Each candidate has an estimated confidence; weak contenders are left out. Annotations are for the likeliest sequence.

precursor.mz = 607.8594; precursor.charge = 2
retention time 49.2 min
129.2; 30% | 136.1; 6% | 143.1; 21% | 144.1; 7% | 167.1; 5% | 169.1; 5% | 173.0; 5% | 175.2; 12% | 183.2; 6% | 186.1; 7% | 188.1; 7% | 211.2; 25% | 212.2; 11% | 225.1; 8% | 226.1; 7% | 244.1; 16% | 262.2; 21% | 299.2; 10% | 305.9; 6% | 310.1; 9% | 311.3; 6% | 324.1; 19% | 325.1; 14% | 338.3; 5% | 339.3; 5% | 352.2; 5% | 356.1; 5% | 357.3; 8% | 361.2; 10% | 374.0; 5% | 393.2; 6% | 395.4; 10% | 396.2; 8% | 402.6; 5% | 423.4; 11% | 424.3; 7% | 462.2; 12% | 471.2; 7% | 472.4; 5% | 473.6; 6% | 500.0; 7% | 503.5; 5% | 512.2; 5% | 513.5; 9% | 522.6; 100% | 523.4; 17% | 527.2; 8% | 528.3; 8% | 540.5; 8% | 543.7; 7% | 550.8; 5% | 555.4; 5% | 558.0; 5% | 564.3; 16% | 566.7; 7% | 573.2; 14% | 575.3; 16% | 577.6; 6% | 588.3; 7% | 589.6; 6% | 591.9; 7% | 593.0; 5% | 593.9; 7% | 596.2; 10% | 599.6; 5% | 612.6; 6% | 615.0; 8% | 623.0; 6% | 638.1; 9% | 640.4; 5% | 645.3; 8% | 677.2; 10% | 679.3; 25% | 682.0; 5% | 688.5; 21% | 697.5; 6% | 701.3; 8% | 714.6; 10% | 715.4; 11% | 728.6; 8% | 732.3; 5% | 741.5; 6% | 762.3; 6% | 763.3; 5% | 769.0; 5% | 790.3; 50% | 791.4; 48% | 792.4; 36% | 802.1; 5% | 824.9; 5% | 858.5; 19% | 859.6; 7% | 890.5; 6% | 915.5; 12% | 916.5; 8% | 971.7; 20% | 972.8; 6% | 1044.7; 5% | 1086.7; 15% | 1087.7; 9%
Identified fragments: 175.2 y1 +R, 262.2 y2 +S, 462.2 y4 +AE, 575.3 y5 +L, 688.5 y6 +L, 858.5 y8 +GI, 971.7 y9 +L, 1086.7 y10 +D, 244.1 b2 +KD, 357.3 b3 +L, 640.4 b6 +GIL, 339.3 b3-18, 859.6 y8+i, 972.8 y9+i, 1087.7 y10+i
Best hit: KDLGILLAESR - 99%
Mods: none | Chemical formula: C53H95N15O17 | Error: +1.0 ppm | Bonds covered: 8 of 10

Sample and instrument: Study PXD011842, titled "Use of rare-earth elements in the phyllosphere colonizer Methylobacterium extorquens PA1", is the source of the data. The sample was sourced from Methylorubrum extorquens PA1. Sample details: strain: PA1; material: bacterial cells. The proteins had been digested by trypsin. Data were collected with HCD fragmentation on Orbitrap Fusion. Fragment m/z values are accurate only to about 0.5.